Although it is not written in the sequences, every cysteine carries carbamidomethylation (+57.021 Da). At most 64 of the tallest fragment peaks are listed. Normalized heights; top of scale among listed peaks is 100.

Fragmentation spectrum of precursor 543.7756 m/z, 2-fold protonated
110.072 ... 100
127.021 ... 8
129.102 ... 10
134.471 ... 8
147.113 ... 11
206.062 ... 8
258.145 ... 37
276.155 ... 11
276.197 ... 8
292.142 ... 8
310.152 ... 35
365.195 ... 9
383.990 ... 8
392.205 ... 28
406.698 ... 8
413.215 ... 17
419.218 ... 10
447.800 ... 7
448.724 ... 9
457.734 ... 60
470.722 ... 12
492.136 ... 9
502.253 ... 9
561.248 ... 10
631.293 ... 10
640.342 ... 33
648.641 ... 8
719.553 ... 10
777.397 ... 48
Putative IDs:
1. TAHHNIHEK (prob. 0.99)
Molecular formula: C46H71N17O14
Calculated mass: 1085.5366 Da
Precursor mass error: +0.0 ppm
Share of listed intensity explained: 76%
Backbone bonds with an ion: 7 of 8
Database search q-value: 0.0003
Protein match: Glucose-6-phosphate isomerase (pgi, A0AAP7N815)
Protein's organism: Bacillus amyloliquefaciens
Identified fragments:
immonium H 110.072
y1-H2O 129.102
y1 147.113
y2-H2O 258.145
y2 276.155
b3-H2O 292.142
b3 310.152
internal HNI 365.195
y3 413.215
y7-H2O(2+) 448.724
y7(2+) 457.734
b8(2+) 470.722
internal HHNI 502.253
b5 561.248
y5 640.342
y6 777.397

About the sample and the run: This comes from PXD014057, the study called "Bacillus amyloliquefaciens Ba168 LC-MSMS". The sample comes from Bacillus amyloliquefaciens. Culture supernatant proteins precipitated with ammonium sulfate, FASP digestion with trypsin, C18 desalting; nanoLC-MS/MS on C18 (60 min gradient) with Q Exactive, positive mode, data-dependent top10 HCD. Conditions of this sample: strain: Ba168 (CGMCC 6462); material: culture supernatant proteins; medium: inorganic nitrogen medium (glucose, ammonium sulfate); time: 72 h; extract: ammonium sulfate precipitate, tryptic digest. Digestion was done with trypsin. Measurements were performed with Q Exactive as the instrument.